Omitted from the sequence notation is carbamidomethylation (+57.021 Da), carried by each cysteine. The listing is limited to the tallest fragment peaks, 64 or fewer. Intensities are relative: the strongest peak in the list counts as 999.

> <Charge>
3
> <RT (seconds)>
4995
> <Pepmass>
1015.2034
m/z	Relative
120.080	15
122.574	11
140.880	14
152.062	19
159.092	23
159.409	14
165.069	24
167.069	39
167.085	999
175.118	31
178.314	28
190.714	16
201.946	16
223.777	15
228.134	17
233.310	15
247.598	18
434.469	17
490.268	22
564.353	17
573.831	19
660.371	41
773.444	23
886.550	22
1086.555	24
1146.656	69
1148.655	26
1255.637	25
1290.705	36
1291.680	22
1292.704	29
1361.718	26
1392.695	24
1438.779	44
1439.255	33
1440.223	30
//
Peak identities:
175.118,y1+ +R
490.268,y4+ +ISD
660.371,y6+ +GL
773.444,y7+ +I
886.550,y8+ +L
1146.656,y10+ +PY
573.831,y10++
1290.705,y12+ +GS
1361.718,y13+ +A
1292.704,y24++
120.080,imm(F)
Proposed peptide: STAEAFQIVLSHLLGDAGSPYLIGLISDR
Match confidence: fairly high
PTMs: none
Monoisotopic mass: 3042.6026 Da
Share of listed intensity explained: 18%
Protein match: Protein spinster homolog 1 (SPNS1, Q9H2V7)
Protein positions: 416-444
Organism: Homo sapiens
Measured neutral mass: 3042.588 Da
Residues whose order the peaks leave open: S1-A5, F6-D16, G18-S19, P20-Y21, G24-L25, I26-D28

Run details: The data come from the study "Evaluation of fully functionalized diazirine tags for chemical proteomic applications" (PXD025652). The biological source of the sample is Homo sapiens. The peptides come from proteins digested with trypsin. Mass spectrometer Orbitrap Fusion Lumos, fragmentation HCD.